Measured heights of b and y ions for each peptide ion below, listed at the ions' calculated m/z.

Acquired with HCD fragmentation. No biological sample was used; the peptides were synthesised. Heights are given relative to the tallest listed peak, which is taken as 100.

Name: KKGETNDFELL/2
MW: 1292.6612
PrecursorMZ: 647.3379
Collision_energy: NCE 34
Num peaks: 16
132.102 57 y1
245.186 83 y2
257.197 18 b2
314.219 3 b3
374.229 2 y3
387.193 33 b7++
443.261 11 b4
460.727 21 b8++
525.249 61 b9++
544.309 10 b5
581.791 21 b10++
658.352 9 b6
773.379 50 b7
920.447 30 b8
1049.490 100 b9
1162.574 13 b10

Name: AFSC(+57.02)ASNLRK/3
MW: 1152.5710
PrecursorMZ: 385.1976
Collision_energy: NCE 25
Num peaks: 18
147.113 2 y1
219.113 10 b2
265.674 1 y4++
303.214 2 y2
306.145 1 b3
309.190 1 y5++
344.709 4 y6++
416.298 3 y3
424.724 22 y7++
466.175 1 b4
468.240 100 y8++
504.240 1 b9++
530.341 5 y4
541.774 23 y9++
617.373 19 y5
688.410 33 y6
848.441 3 y7
935.473 1 y8

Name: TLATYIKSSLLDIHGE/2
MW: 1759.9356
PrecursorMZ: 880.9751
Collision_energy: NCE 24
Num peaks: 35
205.082 1 y2
215.139 21 b2
286.176 15 b3
342.141 99 y3
387.224 15 b4
455.225 78 y4
549.793 2 y10++
550.287 23 b5
570.252 32 y5
606.335 2 y11++
653.866 9 b12++
663.371 21 b6
683.336 18 y6
687.867 8 y12++
710.408 3 b13++
738.391 26 y13++
773.909 44 y14++
778.938 100 b14++
791.466 5 b7
796.420 10 y7
807.448 36 b15++
830.451 5 y15++
878.498 13 b8
883.452 16 y8
965.530 5 b9
970.484 49 y9
1078.614 9 b10
1098.579 40 y10
1191.698 12 b11
1211.663 26 y11
1306.725 43 b12
1374.726 11 y12
1419.809 35 b13
1475.774 6 y13
1546.811 7 y14

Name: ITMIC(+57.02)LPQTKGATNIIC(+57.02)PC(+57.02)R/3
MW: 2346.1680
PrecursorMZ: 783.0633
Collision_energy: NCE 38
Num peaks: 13
175.119 53 y1
215.139 82 b2
346.180 25 b3
432.202 55 y3
592.233 88 y4
705.317 66 y5
808.406 69 y14++
818.401 24 y6
1033.492 27 y8
1161.550 100 y10
1289.645 36 y11
1390.693 27 y12
1615.804 51 y14

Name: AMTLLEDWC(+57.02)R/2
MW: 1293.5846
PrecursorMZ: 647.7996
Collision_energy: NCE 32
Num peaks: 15
175.119 13 y1
203.085 32 b2
304.133 36 b3
335.150 8 y2
417.217 6 b4
439.695 2 y6++
496.237 2 y7++
521.229 40 y3
530.301 2 b5
636.256 31 y4
765.298 81 y5
878.383 100 y6
960.450 1 b8
991.467 31 y7
1092.514 42 y8

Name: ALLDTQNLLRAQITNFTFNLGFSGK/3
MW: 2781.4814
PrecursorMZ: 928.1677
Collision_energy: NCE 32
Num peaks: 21
147.113 17 y1
185.128 100 b2
204.134 20 y2
291.166 53 y3
298.213 25 b3
438.235 19 y4
495.256 57 y5
608.340 29 y6
722.383 47 y7
723.375 19 y13++
869.452 46 y8
900.973 18 y16++
957.515 22 y17++
970.499 39 y9
1071.079 32 y19++
1117.568 33 y10
1185.632 32 y21++
1231.611 20 y11
1243.145 35 y22++
1299.687 17 y23++
1332.658 40 y12

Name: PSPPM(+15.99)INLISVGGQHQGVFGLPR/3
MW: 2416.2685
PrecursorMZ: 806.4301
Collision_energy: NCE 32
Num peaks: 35
175.119 21 y1
185.092 51 b2
272.172 68 y2
282.145 6 b3
379.198 3 b4
385.256 10 y3
442.277 35 y4
505.780 89 y9++
526.233 7 b5
569.809 3 y10++
589.346 61 y5
598.320 20 y11++
626.831 56 y12++
639.317 5 b6
676.365 22 y13++
688.414 20 y6
719.881 59 y14++
776.423 49 y15++
832.965 23 y16++
866.444 11 b8
873.494 100 y8
889.987 36 y17++
946.529 28 y18++
979.528 5 b9
1010.553 43 y9
1020.046 7 y19++
1066.560 5 b10
1068.573 40 y20++
1117.099 16 y21++
1138.612 5 y10
1195.633 13 y11
1252.655 51 y12
1351.723 12 y13
1438.755 40 y14
1551.839 9 y15

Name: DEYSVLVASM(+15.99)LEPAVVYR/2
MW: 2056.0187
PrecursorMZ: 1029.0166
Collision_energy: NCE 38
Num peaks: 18
175.119 34 y1
245.077 77 b2
338.182 18 y2
408.140 28 b3
437.251 26 y3
495.172 19 b4
536.319 7 y4
594.241 8 b5
607.356 2 y5
704.409 100 y6
707.325 8 b6
806.393 2 b7
833.452 19 y7
946.536 21 y8
1093.571 3 y9
1180.603 8 y10
1251.640 9 y11
1350.709 3 y12

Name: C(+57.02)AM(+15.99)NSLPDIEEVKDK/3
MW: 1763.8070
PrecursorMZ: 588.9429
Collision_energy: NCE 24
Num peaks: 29
147.113 4 y1
232.075 12 b2
262.140 4 y2
309.676 1 y5++
374.198 15 y6++
379.110 8 b3
390.235 4 y3
430.740 12 y7++
488.253 2 y8++
489.303 7 y4
493.153 5 b4
536.780 100 y9++
580.185 33 b5
593.322 10 y10++
618.346 11 y5
636.838 8 y11++
693.269 17 b6
693.859 15 y12++
747.388 19 y6
752.345 1 b13++
767.377 31 y13++
802.895 6 y14++
809.858 3 b14++
860.472 7 y7
905.349 8 b8
975.499 7 y8
1018.433 1 b9
1072.552 44 y9
1185.636 1 y10

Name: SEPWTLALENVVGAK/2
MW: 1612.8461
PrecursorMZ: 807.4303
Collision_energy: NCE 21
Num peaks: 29
147.113 1 y1
217.082 2 b2
218.150 1 y2
275.171 5 y3
314.135 1 b3
374.240 2 y4
473.308 1 y5
500.214 2 b4
587.351 3 y6
601.262 3 b5
650.867 1 y12++
699.393 100 y13++
714.346 5 b6
716.394 7 y7
763.914 1 y14++
785.383 4 b7
829.478 9 y8
898.467 2 b8
900.515 14 y9
1013.599 6 y10
1027.510 1 b9
1114.647 6 y11
1141.552 1 b10
1240.621 1 b11
1300.726 1 y12
1339.689 1 b12
1396.711 1 b13
1397.779 2 y13
1467.748 1 b14